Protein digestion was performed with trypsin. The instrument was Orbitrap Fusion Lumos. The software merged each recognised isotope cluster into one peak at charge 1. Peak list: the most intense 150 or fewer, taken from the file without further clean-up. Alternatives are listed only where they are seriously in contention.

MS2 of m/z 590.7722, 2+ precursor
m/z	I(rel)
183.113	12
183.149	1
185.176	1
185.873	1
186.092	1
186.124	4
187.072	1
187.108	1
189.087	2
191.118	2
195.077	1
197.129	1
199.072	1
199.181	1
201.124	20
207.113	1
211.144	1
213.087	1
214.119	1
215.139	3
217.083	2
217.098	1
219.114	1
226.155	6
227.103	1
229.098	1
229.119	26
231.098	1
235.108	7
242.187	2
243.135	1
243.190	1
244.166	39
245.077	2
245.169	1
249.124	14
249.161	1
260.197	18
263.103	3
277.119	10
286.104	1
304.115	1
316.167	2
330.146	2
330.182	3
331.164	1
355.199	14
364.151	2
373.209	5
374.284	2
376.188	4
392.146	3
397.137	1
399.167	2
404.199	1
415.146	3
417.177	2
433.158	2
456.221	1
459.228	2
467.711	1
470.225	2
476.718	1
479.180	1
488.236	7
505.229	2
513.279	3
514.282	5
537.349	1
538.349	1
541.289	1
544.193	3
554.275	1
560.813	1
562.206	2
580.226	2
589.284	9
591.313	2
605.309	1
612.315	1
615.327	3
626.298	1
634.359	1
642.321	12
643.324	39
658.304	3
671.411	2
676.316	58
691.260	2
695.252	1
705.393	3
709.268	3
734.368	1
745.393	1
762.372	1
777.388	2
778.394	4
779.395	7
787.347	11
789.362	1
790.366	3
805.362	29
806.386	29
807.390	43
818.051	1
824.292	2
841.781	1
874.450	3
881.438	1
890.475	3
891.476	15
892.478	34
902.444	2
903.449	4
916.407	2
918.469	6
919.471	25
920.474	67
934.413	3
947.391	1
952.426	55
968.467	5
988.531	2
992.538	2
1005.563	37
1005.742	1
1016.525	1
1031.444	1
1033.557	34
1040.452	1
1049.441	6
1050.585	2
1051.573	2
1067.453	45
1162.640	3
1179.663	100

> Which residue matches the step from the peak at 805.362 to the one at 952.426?
The residue matching the gap of 147.064 is phenylalanine (F), residue mass 147.068.

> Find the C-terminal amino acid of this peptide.
Lysine, symbol K.

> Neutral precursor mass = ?
M = (m/z − 1.00728) × 2 = 1179.530 Da.

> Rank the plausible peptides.
LDFESTDEPK [99%]

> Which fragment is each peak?
a(2): 201.124
y(2)-H2O: 226.155
b(2): 229.119
y(2): 244.166
y(2) 13C: 245.169
internal STD-H2O: 286.104
internal STD: 304.115
y(6)-NH3^2+: 330.146
y(3)-H2O: 355.199
internal FES: 364.151
y(3): 373.209
b(3): 376.188
internal DFE: 392.146
internal ESTD: 433.158
y(8)-H2O^2+: 467.711
y(4)-H2O: 470.225
y(8)^2+: 476.718
internal DFES: 479.180
y(4): 488.236
b(4): 505.229
y(6)-H2O: 658.304
y(6): 676.316
y(7)-H2O: 787.347
y(7): 805.362
y(8)-H2O: 934.413
y(8): 952.426
y(9)-H2O: 1049.441
y(9): 1067.453

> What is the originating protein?
Antiviral helicase SKI2 (SKI2, P35207), residues 36 to 45.

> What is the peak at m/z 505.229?
m/z 505.229 corresponds to b(4), i.e. the first 4 residues (LDFE), charge 1+.